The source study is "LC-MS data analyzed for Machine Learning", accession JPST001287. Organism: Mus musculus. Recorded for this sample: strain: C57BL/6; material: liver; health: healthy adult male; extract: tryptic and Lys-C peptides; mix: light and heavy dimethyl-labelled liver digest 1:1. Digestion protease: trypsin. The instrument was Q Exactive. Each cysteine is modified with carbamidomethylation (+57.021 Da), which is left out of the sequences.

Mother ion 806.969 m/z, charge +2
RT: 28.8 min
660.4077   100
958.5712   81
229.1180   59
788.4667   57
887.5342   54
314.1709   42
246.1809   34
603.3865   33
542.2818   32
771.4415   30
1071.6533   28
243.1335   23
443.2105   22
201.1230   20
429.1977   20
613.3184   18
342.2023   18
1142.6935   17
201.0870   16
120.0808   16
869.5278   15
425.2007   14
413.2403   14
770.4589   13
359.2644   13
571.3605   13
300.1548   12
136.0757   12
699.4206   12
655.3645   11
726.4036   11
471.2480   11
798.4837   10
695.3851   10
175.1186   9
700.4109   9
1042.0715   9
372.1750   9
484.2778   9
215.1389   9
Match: VEIEAIAVQGPFIK(+28.03)A (fairly confident, 90%)
Mods: dimethylation on K14
Chemical formula: C76H125N17O21
Calculated mass: 1611.9236 Da
Explained intensity: 79%
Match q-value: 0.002
Source protein: 2-iminobutanoate/2-iminopropanoate deaminase (Rida, P52760)
Position in protein: 121-135
Protein's organism: Mus musculus
Observed mass: 1611.923 Da
Marked peaks: {"y2": 246.1809, "y3": 359.2644, "y5": 603.3865, "y6": 660.4077, "y7": 788.4667, "y8": 887.5342, "y9": 958.5712, "y10": 1071.6533, "y11": 1142.6935, "b2": 229.1180, "b3": 342.2023, "b4": 471.2480, "b5": 542.2818, "b6": 655.3645, "b7": 726.4036, "y7-NH3": 771.4415, "a2": 201.1230, "int EA": 201.0870, "int EI-CO": 215.1389, "int EI": 243.1335, "int IEA": 314.1709, "int EIE": 372.1750, "int EIEA": 443.2105, "immonium F": 120.0808}